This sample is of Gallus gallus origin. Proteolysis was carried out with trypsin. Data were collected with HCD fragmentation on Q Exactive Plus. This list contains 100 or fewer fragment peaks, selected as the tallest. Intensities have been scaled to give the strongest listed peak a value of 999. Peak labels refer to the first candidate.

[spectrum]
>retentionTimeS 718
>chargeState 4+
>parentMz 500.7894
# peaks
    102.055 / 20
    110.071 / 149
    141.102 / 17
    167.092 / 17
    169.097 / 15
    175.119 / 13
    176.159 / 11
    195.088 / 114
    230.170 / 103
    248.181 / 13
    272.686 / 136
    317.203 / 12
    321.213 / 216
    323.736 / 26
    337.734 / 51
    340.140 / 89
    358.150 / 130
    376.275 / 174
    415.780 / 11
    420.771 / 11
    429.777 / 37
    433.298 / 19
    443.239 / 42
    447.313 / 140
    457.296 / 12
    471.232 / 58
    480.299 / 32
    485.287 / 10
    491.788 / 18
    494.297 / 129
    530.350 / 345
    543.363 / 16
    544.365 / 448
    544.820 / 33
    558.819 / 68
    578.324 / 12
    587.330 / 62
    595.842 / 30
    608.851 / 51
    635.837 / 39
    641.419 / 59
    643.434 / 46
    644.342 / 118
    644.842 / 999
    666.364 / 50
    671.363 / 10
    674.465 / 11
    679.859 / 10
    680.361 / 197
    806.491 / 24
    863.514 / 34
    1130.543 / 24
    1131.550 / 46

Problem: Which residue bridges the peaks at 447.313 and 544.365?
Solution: Peak-to-peak difference 97.052; matches proline (P), residue mass 97.053.

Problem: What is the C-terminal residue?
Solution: Lysine (K)

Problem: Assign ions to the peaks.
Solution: 376.28: y1, 447.31: y2, 544.37: y3, 272.69: y3++, 641.42: y4, 321.21: y4++, 317.20: b1, 674.47: b2, 337.73: b2++, 429.78: b4++, 494.30: b5++, 558.82: b6++, 587.33: b7++, 644.84: b8++, 680.36: b9++, 420.77: b4-H2O++, 485.29: b5-H2O++, 578.32: b7-H2O++, 635.84: b8-H2O++, 671.36: b9-H2O++, 141.10: internal AP-CO, 169.10: internal AP, 102.06: imm E, 230.17: whole tag

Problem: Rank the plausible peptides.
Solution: (tmt)-SK(tmt)PSEEGDAPPAK(tmt), probability 0.99

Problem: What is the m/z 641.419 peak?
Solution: The peak at m/z 641.419 comes from y4, that is, the last 4 residues (PPAK), charge 1+.